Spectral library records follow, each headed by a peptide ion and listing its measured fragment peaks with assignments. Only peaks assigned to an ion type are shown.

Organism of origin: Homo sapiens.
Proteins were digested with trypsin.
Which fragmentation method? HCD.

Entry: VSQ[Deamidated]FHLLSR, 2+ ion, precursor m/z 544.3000
110.072 = 30 "immonium H"
120.081 = 15 "immonium F"
158.092 = 5 "y1-NH3+"
159.113 = 20 "a2+"
169.097 = 19 "b2-H2O+"
175.119 = 28 "y1+"
187.108 = 20 "b2+"
189.087 = 9 "int(SQ[Deamidated]-CO)"
199.071 = 8 "int(SQ[Deamidated]-H2O)"
199.182 = 4 "int(LL-CO)"
201.123 = 4 "int(LS)"
217.082 = 13 "int(SQ[Deamidated])"
223.156 = 6 "int(HL-CO)"
227.175 = 6 "int(LL)"
245.125 = 6 "y2-NH3+"
251.151 = 9 "int(HL)"
257.140 = 5 "int(FH-CO)"
262.151 = 22 "y2+"
285.135 = 19 "int(FH)"
298.140 = 32 "b3-H2O+"
313.193 = 50 "y5++"
316.150 = 13 "b3+"
364.151 = 5 "int(SQ[Deamidated]F)"
375.235 = 53 "y3+"
386.728 = 39 "y6++"
398.219 = 6 "int(FHL)"
414.177 = 7 "int(Q[Deamidated]FH)"
442.244 = 25 "y7-H2O++"
451.249 = 15 "y7++"
485.760 = 11 "y8-H2O++"
488.320 = 88 "y4+"
494.765 = 82 "y8++"
501.210 = 9 "int(SQ[Deamidated]FH)"
535.295 = 14 "prec-H2O++"
572.281 = 9 "a5+"
600.279 = 11 "b5+"
608.355 = 5 "y5-NH3+"
625.379 = 100 "y5+"
685.368 = 4 "a6+"
713.363 = 8 "b6+"
772.446 = 55 "y6+"
883.482 = 4 "y7-H2O+"
901.491 = 41 "y7+"
970.509 = 5 "y8-H2O+"
971.499 = 5 "y8-NH3+"
988.523 = 41 "y8+"
Estimated confidence: near certain

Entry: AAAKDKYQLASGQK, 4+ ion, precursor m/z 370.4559
101.072 = 25 "immonium Q"
115.087 = 76 "a2+"
129.103 = 84 "y1-H2O+"
130.087 = 18 "y1-NH3+"
136.076 = 55 "immonium Y"
143.082 = 64 "b2+"
145.061 = 11 "int(SG)"
147.113 = 30 "y1+"
159.077 = 5 "int(AS)"
186.087 = 9 "int(GQ)"
200.139 = 8 "int(AK)"
210.116 = 6 "y4++"
214.119 = 5 "b3+"
257.161 = 11 "y2-H2O+"
258.145 = 20 "y2-NH3+"
273.120 = 9 "int(SGQ)"
275.172 = 7 "y2+"
315.166 = 8 "y3-NH3+"
332.193 = 33 "y3+"
401.215 = 6 "y4-H2O+"
402.197 = 6 "y4-NH3+"
419.225 = 100 "y4+"
430.220 = 8 "b8-NH3++"
438.734 = 7 "b8++"
439.234 = 7 "b5-H2O+"
469.925 = 5 "y13+++"
472.253 = 8 "y5-H2O+"
486.764 = 5 "b9-NH3++"
490.263 = 25 "y5+"
495.273 = 7 "b9++"
603.346 = 5 "y6+"
Estimated confidence: near certain

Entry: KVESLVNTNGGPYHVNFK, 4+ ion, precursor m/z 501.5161
110.072 = 12 "immonium H"
120.082 = 9 "immonium F"
129.103 = 39 "y1-H2O+"
130.087 = 12 "y1-NH3+"
147.114 = 17 "y1+"
172.072 = 5 "int(NG)"
198.088 = 8 "int(NT-H2O)"
200.177 = 6 "a2+"
201.125 = 7 "int(SL)"
214.120 = 9 "int(VN)"
216.099 = 13 "int(NT)"
237.136 = 6 "int(HV)"
276.172 = 8 "y2-H2O+"
294.183 = 34 "y2+"
312.157 = 9 "int(ESL-H2O)"
322.681 = 7 "y5++"
330.169 = 10 "int(ESL)"
339.205 = 13 "b3-H2O+"
357.215 = 10 "b3+"
391.199 = 10 "y3-NH3+"
398.184 = 5 "int(PYH)"
408.226 = 35 "y3+"
426.236 = 11 "b4-H2O+"
429.234 = 8 "int(VESL)"
444.251 = 13 "b4+"
452.740 = 24 "y7++"
481.252 = 12 "y8++"
498.249 = 6 "int(HVNF)"
507.296 = 37 "y4+"
509.762 = 26 "y9++"
529.338 = 17 "a5+"
539.322 = 31 "b5-H2O+"
557.333 = 100 "b5+"
558.267 = 7 "y10-NH3++"
566.784 = 8 "y10++"
608.797 = 7 "y11-NH3++"
611.298 = 11 "int(PYHVN)"
638.391 = 7 "b6-H2O+"
644.355 = 38 "y5+"
656.402 = 24 "b6+"
665.325 = 7 "y12-H2O++"
665.819 = 12 "y12-NH3++"
770.448 = 8 "b7+"
904.473 = 16 "y7+"
961.495 = 6 "y8+"
1018.515 = 10 "y9+"
Estimated confidence: near certain